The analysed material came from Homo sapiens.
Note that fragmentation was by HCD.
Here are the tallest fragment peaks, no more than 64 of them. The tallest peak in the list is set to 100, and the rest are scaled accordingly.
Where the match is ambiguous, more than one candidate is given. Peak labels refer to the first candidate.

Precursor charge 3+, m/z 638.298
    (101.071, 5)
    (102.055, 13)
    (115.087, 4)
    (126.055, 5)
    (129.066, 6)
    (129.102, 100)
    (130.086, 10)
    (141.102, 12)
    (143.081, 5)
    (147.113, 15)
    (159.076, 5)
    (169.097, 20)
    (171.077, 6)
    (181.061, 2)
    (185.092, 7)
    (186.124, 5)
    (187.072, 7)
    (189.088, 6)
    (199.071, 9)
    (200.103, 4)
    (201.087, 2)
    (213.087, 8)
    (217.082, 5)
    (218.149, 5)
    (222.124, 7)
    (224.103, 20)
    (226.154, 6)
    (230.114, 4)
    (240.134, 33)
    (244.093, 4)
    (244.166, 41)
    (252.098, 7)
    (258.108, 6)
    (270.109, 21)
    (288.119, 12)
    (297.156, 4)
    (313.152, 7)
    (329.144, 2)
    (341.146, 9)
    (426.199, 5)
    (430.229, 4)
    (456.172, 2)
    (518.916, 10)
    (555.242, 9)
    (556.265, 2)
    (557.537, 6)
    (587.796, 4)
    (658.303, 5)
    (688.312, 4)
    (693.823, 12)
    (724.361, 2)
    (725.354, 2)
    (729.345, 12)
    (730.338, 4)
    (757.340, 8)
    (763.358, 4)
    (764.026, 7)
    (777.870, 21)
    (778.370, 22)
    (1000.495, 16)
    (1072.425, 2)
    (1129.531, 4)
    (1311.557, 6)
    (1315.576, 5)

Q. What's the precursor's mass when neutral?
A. That works out to 1911.872 Da: (m/z − 1.00728) × 3.

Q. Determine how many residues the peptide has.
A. Its length is 19 residues.

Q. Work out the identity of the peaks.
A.
ion	m/z
y(1)	147.113
y(2)	244.166
y(4)	430.229
y(6)	688.312
y(9)	1000.495
y(10)	1129.531
y(12)++	658.303
y(13)++	693.823
y(14)++	729.345
y(15)++	777.870
b(2)	217.082
b(3)	288.119
y(1)-H2O	129.102
y(1)-NH3	130.086
y(2)-H2O	226.154
y(10)-H2O++	556.265
b(2)-H2O	199.071
b(3)-H2O	270.109
b(4)-H2O	341.146
a(1)	102.055
a(2)	189.088
internal AAG	200.103
internal SAA	230.114
internal AAP	240.134
internal AGE	258.108
internal PAAG	297.156
internal AAGE	329.144
internal PAAGE	426.199
internal PAAGEE	555.242
y(15)++ isotope	778.370

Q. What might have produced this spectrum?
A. ESAAPAAGEEPSKEEGEPK
Confidence: very strong, 99%

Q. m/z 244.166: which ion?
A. At m/z 244.166: y(2), corresponding to the last 2 residues (PK), charge 1+.

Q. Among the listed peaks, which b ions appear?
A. b2 and b3.